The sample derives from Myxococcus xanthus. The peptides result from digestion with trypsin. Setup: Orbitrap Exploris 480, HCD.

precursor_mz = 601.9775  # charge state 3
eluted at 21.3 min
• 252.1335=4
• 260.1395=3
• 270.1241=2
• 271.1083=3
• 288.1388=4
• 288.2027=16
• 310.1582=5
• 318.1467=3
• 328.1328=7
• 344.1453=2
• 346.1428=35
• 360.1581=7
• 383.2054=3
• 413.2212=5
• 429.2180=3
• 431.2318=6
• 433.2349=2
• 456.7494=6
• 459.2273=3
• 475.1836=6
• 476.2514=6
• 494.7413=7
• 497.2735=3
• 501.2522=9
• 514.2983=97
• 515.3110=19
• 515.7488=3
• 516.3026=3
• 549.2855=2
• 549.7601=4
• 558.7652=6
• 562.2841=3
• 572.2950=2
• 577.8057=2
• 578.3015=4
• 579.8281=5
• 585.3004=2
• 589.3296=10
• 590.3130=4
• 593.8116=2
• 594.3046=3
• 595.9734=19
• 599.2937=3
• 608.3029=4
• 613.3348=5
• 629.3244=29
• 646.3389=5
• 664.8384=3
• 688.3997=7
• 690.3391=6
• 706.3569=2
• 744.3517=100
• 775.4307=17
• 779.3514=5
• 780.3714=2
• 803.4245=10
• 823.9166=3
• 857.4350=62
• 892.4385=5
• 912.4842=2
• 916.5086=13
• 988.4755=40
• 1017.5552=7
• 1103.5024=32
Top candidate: ASK[+226.0776]HEIHSVLTEAR
Estimated confidence: 90%
Other candidates: none close
Mods: biotinylation on K3; Formula: C77H126N24O24S; Bonds covered: 10 of 13; Neutral mass: 1802.911 Da; Specificity: one end was not made by the enzyme
Peak annotations:
476.2514 y4+
589.3296 y5+
688.3997 y6+
775.4307 y7+
912.4842 y8+
456.7494 y8++
577.8057 y10++
646.3389 y11++
431.2318 y11+++
549.2855 y12+++
578.3015 y13+++
779.3514 b5+
892.4385 b6+
558.7652 b8++
608.3029 b9++
664.8384 b10++
459.2273 y4-NH3+
572.2950 y5-NH3+
549.7601 b8-H2O++
599.2937 b9-H2O++
706.3569 b11-H2O++
595.9734 prec-H2O+++